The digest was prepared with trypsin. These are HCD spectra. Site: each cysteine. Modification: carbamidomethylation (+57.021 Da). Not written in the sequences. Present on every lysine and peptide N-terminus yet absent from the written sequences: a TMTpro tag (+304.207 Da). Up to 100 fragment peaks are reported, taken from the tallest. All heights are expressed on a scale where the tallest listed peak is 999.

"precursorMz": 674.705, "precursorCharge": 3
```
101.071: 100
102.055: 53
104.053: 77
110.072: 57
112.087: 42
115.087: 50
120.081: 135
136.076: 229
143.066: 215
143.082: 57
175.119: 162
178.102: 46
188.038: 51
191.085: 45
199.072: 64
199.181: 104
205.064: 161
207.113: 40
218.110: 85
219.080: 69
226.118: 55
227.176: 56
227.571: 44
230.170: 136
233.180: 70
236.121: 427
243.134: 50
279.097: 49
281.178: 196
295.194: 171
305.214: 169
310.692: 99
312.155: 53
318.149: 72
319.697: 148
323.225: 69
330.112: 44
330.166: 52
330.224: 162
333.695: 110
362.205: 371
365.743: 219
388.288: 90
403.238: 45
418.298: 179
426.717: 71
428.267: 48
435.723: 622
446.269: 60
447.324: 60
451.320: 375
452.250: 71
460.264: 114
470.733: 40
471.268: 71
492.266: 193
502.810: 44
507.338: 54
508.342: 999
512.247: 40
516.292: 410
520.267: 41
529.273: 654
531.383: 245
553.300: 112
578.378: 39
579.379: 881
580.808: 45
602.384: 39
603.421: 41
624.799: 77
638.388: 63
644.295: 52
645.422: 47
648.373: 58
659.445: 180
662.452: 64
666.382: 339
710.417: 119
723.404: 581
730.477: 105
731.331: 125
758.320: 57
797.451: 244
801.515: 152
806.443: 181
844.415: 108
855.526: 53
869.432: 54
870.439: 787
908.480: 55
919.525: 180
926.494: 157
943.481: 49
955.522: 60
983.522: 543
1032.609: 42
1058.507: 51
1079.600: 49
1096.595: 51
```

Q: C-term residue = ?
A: K (lysine).

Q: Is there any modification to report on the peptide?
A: Yes, report oxidation on M1 and oxidation on M5.

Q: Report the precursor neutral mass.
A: The m/z less the proton mass (1.00728), all multiplied by 3, is 2021.093 Da.

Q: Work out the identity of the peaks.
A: {"y(1)": 451.320, "y(2)": 508.342, "y(3)": 579.379, "y(4)": 710.417, "y(5)": 797.451, "y(6)": 926.494, "b(1)": 452.250, "b(2)": 553.300, "b(3)": 666.382, "b(4)": 723.404, "b(5)": 870.439, "b(6)": 983.522, "y(6)-18": 908.480, "b(3)-64": 602.384, "b(3)-18": 648.373, "b(5)-64": 806.443, "b(6)-64": 919.525, "b(7)-64": 1032.609, "a(3)": 638.388, "a(6)": 955.522, "IES-18 internal": 312.155, "IGM[Oxidation] internal": 318.149, "IES internal": 330.166, "E immonium": 102.055, "M immonium": 104.053, "whole tag": 305.214}

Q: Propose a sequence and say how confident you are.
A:
1. M[Oxidation]TIGM[Oxidation]LIESMAGK	confident